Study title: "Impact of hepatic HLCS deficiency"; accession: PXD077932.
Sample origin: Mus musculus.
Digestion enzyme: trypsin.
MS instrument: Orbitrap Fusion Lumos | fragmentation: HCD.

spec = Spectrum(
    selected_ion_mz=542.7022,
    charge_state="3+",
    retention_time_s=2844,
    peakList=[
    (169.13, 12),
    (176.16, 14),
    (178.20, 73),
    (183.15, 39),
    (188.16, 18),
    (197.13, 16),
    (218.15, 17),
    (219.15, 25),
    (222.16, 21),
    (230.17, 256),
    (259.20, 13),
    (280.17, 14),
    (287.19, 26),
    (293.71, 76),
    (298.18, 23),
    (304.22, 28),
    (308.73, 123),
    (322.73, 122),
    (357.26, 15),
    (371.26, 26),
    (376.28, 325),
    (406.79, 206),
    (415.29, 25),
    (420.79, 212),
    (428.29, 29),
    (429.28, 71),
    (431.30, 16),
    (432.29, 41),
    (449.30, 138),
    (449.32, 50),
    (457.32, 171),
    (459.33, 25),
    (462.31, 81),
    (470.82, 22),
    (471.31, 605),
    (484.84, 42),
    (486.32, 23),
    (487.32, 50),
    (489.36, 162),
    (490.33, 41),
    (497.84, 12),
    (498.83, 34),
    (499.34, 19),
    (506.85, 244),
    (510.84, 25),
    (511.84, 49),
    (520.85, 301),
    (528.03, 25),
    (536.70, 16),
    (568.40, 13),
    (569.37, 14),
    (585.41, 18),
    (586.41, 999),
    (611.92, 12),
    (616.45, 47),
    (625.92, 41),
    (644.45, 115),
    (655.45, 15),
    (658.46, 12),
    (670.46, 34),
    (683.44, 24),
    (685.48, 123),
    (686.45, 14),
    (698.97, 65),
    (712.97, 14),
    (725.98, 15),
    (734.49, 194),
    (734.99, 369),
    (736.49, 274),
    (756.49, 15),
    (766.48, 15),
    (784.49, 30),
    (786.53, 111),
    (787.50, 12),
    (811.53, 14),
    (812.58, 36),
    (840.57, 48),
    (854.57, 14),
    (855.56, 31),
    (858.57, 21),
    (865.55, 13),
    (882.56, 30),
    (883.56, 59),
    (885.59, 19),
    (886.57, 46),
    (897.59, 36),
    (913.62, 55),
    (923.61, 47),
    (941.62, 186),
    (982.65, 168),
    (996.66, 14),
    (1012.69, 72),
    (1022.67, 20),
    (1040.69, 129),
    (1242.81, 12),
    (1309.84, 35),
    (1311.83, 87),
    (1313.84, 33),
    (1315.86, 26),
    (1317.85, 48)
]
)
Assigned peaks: 169.13 = int PV-CO | 197.13 = int PV | 230.17 = cleaved tag | 259.20 = a1+ | 280.17 = int PVT-H2O | 287.19 = b1+ | 293.71 = y3++ | 298.18 = int PVT | 322.73 = b2++ | 371.26 = b3++ | 376.28 = y1+ | 420.79 = b4++ | 462.31 = b5-H2O++ | 471.31 = b5++ | 489.36 = y2+ | 511.84 = b6-H2O++ | 520.85 = b6++ | 536.70 = parent-H2O+++ | 568.40 = y3-H2O+ | 569.37 = b7++ | 586.41 = y3+ | 616.45 = a2+ | 625.92 = b8++ | 644.45 = b2+ | 670.46 = y8++ | 685.48 = y4+ | 786.53 = y5+ | 812.58 = a4+ | 840.57 = b4+ | 885.59 = y6+ | 913.62 = a5+ | 923.61 = b5-H2O+ | 941.62 = b5+ | 982.65 = y7+ | 1012.69 = a6+ | 1022.67 = b6-H2O+ | 1040.69 = b6+
Match: (tmt)-GK(tmt)PVTVPLK(tmt)
Confidence: near certain
Elemental formula: C68[13C]12H139N14[15N]3O17
Mass error: -0.0 ppm
Share of listed intensity explained: 58%
Cleavages seen: 8 of 8
Protein match: Hydroxyacid-oxoacid transhydrogenase, mitochondrial (Adhfe1, Q8R0N6)
Residues: 169-177
Species: Mus musculus
Measured neutral mass: 1625.085 Da
Order not fixed by the main ion series: none